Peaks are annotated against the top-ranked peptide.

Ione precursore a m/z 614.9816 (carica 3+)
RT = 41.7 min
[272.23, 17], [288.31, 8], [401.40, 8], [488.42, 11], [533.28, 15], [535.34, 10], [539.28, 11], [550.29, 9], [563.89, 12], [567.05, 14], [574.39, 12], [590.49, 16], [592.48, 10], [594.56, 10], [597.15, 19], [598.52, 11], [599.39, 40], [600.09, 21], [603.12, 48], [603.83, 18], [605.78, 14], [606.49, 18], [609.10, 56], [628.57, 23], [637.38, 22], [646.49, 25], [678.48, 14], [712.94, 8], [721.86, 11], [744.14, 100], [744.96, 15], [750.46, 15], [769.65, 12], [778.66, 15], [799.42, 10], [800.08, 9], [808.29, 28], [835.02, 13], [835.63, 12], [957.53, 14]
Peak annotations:
288.31 y2
401.40 y3
488.42 y4
646.49 y6
535.34 b10(2+)
563.89 b11(2+)
599.39 b12(2+)
678.48 b14(2+)
721.86 b15(2+)
778.66 b16(2+)
590.49 b12-18(2+)
712.94 b15-18(2+)
835.02 b17(2+) or y17-18(2+)
609.10 prec-18(3+)
Potential peptides:
#1 RGSQPDAELDGAGTSLLR [0.90]
Chemical formula: C75H127N25O29
Theoretical neutral mass: 1841.9232 Da
Share of listed intensity explained: 33%
Bond coverage: 6 of 17
Protein's organism: Mus musculus
Order not fixed by the main ion series: R1-D10, G13-T14, L17-R18

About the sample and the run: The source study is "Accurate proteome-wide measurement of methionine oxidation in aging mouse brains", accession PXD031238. Sampled organism(s): Mus musculus. Conditions of this sample: strain: C57BL/6; material: brain cortex. Peptides were produced with trypsin as the protease. Fragment spectra were generated by CID and measured on Orbitrap Fusion Lumos. The fragment scans are low resolution (about ±0.5 m/z).